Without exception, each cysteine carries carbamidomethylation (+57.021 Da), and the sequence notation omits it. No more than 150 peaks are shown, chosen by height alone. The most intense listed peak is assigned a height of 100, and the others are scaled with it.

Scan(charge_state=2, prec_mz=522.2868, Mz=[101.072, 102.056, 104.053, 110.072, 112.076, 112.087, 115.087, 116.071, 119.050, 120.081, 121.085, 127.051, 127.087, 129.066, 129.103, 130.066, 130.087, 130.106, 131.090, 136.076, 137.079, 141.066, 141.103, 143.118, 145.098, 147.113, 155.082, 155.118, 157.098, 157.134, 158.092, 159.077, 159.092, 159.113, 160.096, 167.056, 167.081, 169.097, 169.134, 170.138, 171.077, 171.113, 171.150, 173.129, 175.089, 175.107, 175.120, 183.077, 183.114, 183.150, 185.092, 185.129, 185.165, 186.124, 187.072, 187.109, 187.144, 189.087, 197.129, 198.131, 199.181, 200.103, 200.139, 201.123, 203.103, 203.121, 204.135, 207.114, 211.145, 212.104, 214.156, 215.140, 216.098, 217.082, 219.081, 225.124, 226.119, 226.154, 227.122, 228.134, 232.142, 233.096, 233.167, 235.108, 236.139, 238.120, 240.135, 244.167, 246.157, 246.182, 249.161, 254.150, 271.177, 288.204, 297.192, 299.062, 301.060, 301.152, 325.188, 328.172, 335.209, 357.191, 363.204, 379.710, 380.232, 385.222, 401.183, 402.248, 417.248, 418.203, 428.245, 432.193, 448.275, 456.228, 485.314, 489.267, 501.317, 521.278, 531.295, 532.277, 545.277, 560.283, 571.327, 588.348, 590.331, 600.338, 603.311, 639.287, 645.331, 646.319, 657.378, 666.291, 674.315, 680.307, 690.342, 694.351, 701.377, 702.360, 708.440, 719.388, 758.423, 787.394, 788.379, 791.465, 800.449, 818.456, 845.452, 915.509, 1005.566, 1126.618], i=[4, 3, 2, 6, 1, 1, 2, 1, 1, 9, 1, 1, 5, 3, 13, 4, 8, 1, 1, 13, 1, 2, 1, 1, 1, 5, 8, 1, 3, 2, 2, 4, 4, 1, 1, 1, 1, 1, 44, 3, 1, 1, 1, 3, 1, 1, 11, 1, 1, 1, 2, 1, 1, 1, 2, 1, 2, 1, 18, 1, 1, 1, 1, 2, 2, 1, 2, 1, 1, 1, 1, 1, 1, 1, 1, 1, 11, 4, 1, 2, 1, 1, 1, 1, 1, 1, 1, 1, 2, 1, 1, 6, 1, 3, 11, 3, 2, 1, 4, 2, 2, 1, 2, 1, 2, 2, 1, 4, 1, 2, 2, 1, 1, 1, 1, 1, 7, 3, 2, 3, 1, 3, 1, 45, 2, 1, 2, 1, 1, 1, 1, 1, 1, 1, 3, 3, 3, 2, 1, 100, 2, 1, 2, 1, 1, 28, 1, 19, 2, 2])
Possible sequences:
- AGPVMSVNIR 99%
Mods: none; Monoisotopic mass: 1042.5593 Da; Matched intensity: 64%; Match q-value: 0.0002
Annotated peaks: [(101.072, "a(2)+"), (104.053, "M immonium"), (112.087, "R-NH3 immonium"), (127.087, "internal GP-CO"), (129.066, "b(2)+"), (155.082, "internal GP"), (158.092, "y(1)-NH3+"), (159.113, "internal SV-CO"), (169.097, "internal SV-H2O"), (169.134, "internal PV-CO"), (170.138, "internal PV-CO iso1"), (175.120, "y(1)+"), (187.109, "internal SV"), (197.129, "internal PV"), (198.131, "internal PV iso1"), (200.139, "internal NI-CO"), (219.081, "internal MS"), (226.119, "b(3)+"), (227.122, "b(3)+ iso1"), (228.134, "internal NI"), (254.150, "internal GPV"), (271.177, "y(2)-NH3+"), (288.204, "y(2)+"), (297.192, "a(4)+"), (301.152, "internal SVN"), (325.188, "b(4)+"), (328.172, "internal PVM"), (385.222, "y(3)-NH3+"), (402.248, "y(3)+"), (432.193, "internal MSVN"), (456.228, "b(5)+"), (501.317, "y(4)+"), (571.327, "y(5)-NH3+"), (588.348, "y(5)+"), (701.377, "y(6)-H2O+"), (702.360, "y(6)-NH3+"), (719.388, "y(6)+"), (800.449, "y(7)-H2O+"), (818.456, "y(7)+"), (915.509, "y(8)+")]

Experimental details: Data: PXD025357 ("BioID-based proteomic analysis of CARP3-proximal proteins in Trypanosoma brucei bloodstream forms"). The analysed material came from Trypanosoma brucei. BioID streptavidin enrichment; short SDS-PAGE single band, reduction, alkylation, in-gel trypsin digest; nanoLC C18 108 min gradient on Q Exactive, positive mode, top-12 data-dependent HCD. Sample details: material: cells; time: bloodstream form. Cleavage enzyme: trypsin. Source instrument: Q Exactive. Fragment m/z values are singly charged equivalents where a charge could be assigned, and as recorded otherwise.